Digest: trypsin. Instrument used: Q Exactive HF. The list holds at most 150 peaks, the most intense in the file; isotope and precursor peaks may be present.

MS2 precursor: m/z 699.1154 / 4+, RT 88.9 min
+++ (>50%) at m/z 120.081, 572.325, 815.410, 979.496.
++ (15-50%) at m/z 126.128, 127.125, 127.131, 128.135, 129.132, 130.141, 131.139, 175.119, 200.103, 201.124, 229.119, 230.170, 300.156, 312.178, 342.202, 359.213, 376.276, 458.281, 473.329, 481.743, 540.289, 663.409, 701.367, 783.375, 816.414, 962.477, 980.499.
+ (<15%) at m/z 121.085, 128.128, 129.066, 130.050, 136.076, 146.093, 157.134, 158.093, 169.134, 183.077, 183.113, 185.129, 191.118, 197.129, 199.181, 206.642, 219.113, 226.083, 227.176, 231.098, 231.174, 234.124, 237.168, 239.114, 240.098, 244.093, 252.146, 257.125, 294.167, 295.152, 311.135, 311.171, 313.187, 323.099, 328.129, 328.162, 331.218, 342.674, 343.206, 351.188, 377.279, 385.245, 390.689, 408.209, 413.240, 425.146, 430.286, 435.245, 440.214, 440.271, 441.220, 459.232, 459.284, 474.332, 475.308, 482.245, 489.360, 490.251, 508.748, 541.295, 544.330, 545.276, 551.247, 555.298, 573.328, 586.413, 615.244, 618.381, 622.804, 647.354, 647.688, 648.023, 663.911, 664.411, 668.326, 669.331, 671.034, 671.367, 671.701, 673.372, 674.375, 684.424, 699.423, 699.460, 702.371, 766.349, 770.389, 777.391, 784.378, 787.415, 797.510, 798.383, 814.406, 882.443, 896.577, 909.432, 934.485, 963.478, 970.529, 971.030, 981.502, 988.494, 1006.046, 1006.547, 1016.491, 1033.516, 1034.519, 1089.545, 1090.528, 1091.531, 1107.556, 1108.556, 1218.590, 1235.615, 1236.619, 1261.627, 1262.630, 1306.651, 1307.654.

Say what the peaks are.
m/z 175.119: y1
m/z 312.178: y2
m/z 441.220: y3
m/z 540.289: y4
m/z 669.331: y5
m/z 783.375: y6
m/z 882.443: y7
m/z 979.496: y8
m/z 490.251: y8++
m/z 1107.556: y9
m/z 1235.615: y10
m/z 1306.651: y11
m/z 359.213: b1
m/z 458.281: b2
m/z 572.325: b3
m/z 701.367: b4
m/z 815.410: b5
m/z 962.477: b6
m/z 1033.516: b7
m/z 1261.627: b9
m/z 158.093: y1-NH3
m/z 294.167: y2-H2O
m/z 295.152: y2-NH3
m/z 766.349: y6-NH3
m/z 481.743: y8-NH3++
m/z 1089.545: y9-H2O
m/z 1090.528: y9-NH3
m/z 545.276: y9-H2O++
m/z 1218.590: y10-NH3
m/z 440.271: b2-H2O
m/z 555.298: b3-NH3
m/z 798.383: b5-NH3
m/z 1016.491: b7-NH3
m/z 331.218: a1
m/z 430.286: a2
m/z 544.330: a3
m/z 673.372: a4
m/z 787.415: a5
m/z 934.485: a6
m/z 157.134: internal-AI-CO
m/z 169.134: internal-PV-CO
m/z 185.129: internal-AI
m/z 191.118: internal-FA-CO
m/z 197.129: internal-PV
m/z 199.181: internal-LI-CO
m/z 200.103: internal-AQ
m/z 201.124: internal-ID-CO
m/z 219.113: internal-FA
m/z 226.083: internal-NE-H2O
m/z 227.176: internal-LI
m/z 229.119: internal-ID
m/z 244.093: internal-NE
m/z 257.125: internal-QQ
m/z 300.156: internal-AID
m/z 311.171: internal-PVN
m/z 313.187: internal-IAQ
m/z 328.162: internal-AQQ
m/z 342.202: internal-IDL
m/z 413.240: internal-AIDL
m/z 440.214: internal-PVNE
m/z 668.326: internal-PVNEVE
m/z 120.081: immonium F
m/z 230.170: tag ion
m/z 126.128: reporter
m/z 127.125: reporter
m/z 127.131: reporter
m/z 128.128: reporter
m/z 128.135: reporter
m/z 129.132: reporter
m/z 130.141: reporter
m/z 131.139: reporter
m/z 121.085: immonium F M+1
m/z 231.174: tag ion M+1
m/z 343.206: internal-IDL M+1
m/z 459.284: b2 M+1
m/z 482.245: y8-NH3++ M+1
m/z 541.295: y4 M+1
m/z 573.328: b3 M+1
m/z 674.375: a4 M+1
m/z 702.371: b4 M+1
m/z 784.378: y6 M+1
m/z 816.414: b5 M+1
m/z 963.478: b6 M+1
m/z 980.499: y8 M+1
m/z 981.502: y8 M+2
m/z 1034.519: b7 M+1
m/z 1091.531: y9-NH3 M+1
m/z 1108.556: y9 M+1
m/z 1236.619: y10 M+1
m/z 1262.630: b9 M+1
m/z 1307.654: y11 M+1

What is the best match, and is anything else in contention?
[TMT6plex]-EVNENFAIDLIAQQPVNEVEHR
Confidence in the match: 99%

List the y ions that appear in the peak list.
y1, y2, y3, y4, y5, y6, y7, y8, y9, y10 and y11.

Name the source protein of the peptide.
NADH dehydrogenase [ubiquinone] iron-sulfur protein 6, mitochondrial (Ndufs6, P52503), residues 54 to 75.

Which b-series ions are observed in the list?
b1, b2, b3, b4, b5, b6, b7 and b9.

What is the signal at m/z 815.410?
m/z 815.410 is identified as b5, representing the first 5 residues (EVNEN), charge 1+.